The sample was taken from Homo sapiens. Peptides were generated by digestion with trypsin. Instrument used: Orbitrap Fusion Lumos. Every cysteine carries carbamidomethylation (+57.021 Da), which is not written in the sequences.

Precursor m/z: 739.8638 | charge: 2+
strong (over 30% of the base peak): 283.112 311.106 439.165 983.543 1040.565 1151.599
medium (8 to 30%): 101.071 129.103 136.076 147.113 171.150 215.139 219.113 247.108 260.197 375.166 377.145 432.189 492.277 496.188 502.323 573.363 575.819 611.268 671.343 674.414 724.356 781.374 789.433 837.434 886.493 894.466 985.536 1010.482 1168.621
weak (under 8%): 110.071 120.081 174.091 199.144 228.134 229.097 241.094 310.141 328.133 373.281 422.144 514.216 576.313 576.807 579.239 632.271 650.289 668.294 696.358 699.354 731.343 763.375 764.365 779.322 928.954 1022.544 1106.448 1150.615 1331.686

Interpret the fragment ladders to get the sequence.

The uncharged mass of the precursor at m/z 739.8638 (2+) is 1477.713 Da.

We read the y series from the C-terminus, starting from water plus a proton (19.018):
y1 147.113: +128.095 = K
y2 260.197: +113.084 = L/I
y3 373.281: +113.084 = L/I
y4 502.323: +129.042 = E
y5 573.363: +71.040 = A
y6 674.414: +101.051 = T
y7 789.433: +115.019 = D
y8 886.493: +97.060 = P
y9 983.543: +97.050 = P
y10 1040.565: +57.022 = G
y11 1168.621: +128.056 = Q
y12 1331.686: +163.065 = Y
Interval from the last y ion to the full peptide (MH+): 147.03 = M(+15.99)

b ions, from the N-terminus, starting at a proton (1.007):
b2 311.106: +310.099 = a gap that fits M(+15.99) + Y (order open)
b3 439.165: +128.059 = Q
b4 496.188: +57.023 = G
b ion 1106.448: +610.260 = a stretch of undetermined residues
Whole peptide (MH+, less water) minus the last b ion: 354.26 = a stretch of undetermined residues

The sequence assigned to this spectrum is M[Oxidation]YQGPPDTAEIIK, and its computed mass is 1477.712 Da. Note that the steps do not separate L from I.

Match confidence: near certain, 99%
Explained peaks:
* 101.07 = imm Q
* 129.10 = y1-H2O
* 136.08 = imm Y
* 147.11 = y1
* 247.11 = b2-CH4SO
* 260.20 = y2
* 283.11 = a2
* 310.14 = int. PPD
* 311.11 = b2
* 373.28 = y3
* 375.17 = b3-CH4SO
* 422.14 = b3-NH3
* 432.19 = b4-CH4SO
* 439.17 = b3
* 492.28 = y9++
* 496.19 = b4
* 502.32 = y4
* 514.22 = int. PDTAE
* 573.36 = y5
* 611.27 = int. PPDTAE
* 674.41 = y6
* 789.43 = y7
* 886.49 = y8
* 983.54 = y9
* 1022.54 = y10-H2O
* 1040.57 = y10
* 1106.45 = b10
* 1150.62 = y11-H2O
* 1151.60 = y11-NH3
* 1168.62 = y11
* 1331.69 = y12